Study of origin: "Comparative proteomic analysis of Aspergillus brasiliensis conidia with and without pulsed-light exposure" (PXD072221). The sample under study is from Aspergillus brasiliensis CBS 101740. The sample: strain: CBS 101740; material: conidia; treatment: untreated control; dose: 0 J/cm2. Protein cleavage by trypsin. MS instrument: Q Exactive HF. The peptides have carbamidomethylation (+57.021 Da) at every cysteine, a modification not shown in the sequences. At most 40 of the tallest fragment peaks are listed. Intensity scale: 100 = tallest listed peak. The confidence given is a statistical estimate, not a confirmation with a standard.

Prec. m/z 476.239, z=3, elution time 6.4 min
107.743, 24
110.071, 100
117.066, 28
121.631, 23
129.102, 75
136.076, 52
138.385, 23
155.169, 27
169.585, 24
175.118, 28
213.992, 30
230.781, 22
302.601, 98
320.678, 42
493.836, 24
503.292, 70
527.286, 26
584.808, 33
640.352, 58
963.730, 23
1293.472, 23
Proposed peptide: SGNDKDAVHTNLR
Assignment confidence: 0.90
Modified residues: none
Chemical formula: C57H95N21O22
Monoisotopic mass: 1425.6961 Da
Bond coverage: 5 of 12
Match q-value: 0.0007
Source protein: Aminopeptidase (ASPBRDRAFT_45582, A0A1L9UCC8)
Position in protein: 793-805
Organism: Aspergillus brasiliensis
Observed mass: 1425.695 Da
Residues the ladder does not order: S1-N3, K5-V8, T10-L12
Peaks accounted for:
110.07: immonium H
503.29: y4
640.35: y5
320.68: y5^2
584.81: y10^2
175.12: y1
117.07: a2
527.29: y9^2